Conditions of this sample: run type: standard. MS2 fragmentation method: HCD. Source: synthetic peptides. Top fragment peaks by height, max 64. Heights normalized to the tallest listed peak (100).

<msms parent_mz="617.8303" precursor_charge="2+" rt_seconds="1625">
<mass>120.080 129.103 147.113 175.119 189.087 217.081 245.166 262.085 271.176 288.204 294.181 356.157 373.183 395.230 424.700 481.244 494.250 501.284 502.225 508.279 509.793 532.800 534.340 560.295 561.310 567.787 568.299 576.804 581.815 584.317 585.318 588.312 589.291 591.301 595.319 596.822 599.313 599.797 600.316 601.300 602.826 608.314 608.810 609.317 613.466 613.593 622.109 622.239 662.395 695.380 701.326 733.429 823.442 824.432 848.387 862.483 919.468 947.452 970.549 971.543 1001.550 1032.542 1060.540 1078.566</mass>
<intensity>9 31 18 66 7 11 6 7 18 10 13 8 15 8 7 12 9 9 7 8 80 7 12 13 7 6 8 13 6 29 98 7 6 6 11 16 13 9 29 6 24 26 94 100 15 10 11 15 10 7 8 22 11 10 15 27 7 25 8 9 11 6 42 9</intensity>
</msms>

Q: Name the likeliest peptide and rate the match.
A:
1. SEREAQFVLR	0.99

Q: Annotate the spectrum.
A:
609.317  prec-17(2+)
509.793  y8(2+)
175.119  y1
1060.540  b9
862.483  y7
947.452  b8
733.429  y6
271.176  y2-17
373.183  b3
848.387  b7
534.340  y4
217.081  b2
1001.550  y8-17
288.204  y2
662.395  y5
501.284  y8-17(2+)
120.080  imm. F
701.326  b6
356.157  b3-17
502.225  b4
189.087  a2
919.468  a8
424.700  b7(2+)
1032.542  a9